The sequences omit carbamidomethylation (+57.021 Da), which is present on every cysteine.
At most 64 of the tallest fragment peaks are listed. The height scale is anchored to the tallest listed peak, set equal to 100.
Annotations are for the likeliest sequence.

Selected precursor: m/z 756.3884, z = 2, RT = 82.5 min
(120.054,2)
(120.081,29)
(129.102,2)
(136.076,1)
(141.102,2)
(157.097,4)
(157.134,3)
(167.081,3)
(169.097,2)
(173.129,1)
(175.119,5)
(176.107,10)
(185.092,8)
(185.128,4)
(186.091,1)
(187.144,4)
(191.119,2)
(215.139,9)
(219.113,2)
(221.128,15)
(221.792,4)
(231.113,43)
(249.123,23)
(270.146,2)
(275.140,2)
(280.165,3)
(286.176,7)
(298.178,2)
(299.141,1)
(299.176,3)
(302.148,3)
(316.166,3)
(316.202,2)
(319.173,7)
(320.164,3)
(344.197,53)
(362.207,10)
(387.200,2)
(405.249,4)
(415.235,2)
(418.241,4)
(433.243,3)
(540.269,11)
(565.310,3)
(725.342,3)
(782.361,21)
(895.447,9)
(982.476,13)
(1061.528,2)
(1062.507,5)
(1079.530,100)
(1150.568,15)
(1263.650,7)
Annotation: y_1+ +R 175.119; y_3+ +GS 319.173; y_4+ +V 418.241; y_5+ +F 565.310; y_6+ +C 725.342; y_7+ +G 782.361; y_8+ +L 895.447; y_9+ +S 982.476; y_10+ +P 1079.530; y_10++ 540.269; y_11+ +A 1150.568; y_12+ +L 1263.650; b_2+ +FT 249.123; b_3+ +L 362.207; b_4+ +A 433.243; y_3-NH3+ 302.148; y_10-H2O+ 1061.528; y_10-NH3+ 1062.507; b_2-H2O+ 231.113; b_3-H2O+ 344.197; b_4-H2O+ 415.235; a_2+ 221.128; a_4+ 405.249; VG-CO internal 129.102; AP-CO internal 141.102; VG internal 157.097; LA-CO internal 157.134; PS-H2O internal 167.081; AP internal 169.097; PS internal 185.092; LA internal 185.128; TL-CO internal 187.144; TL internal 215.139; PSL-H2O internal 280.165; TLA internal 286.176; PSL internal 298.178; F immonium 120.081
Putative peptide: FTLAPSLGCFVGSR (99%)
PTMs: only the fixed ones
Theoretical neutral mass: 1510.7602 Da
Explained intensity: 92%
Bonds covered: 11 of 13
Organism: Homo sapiens
Precursor neutral mass: 1510.762 Da

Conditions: The sample was sourced from Homo sapiens. Sample details: material: colon tissue; method: LC-MS/MS, Q Exactive HF. The data were collected using HCD fragmentation.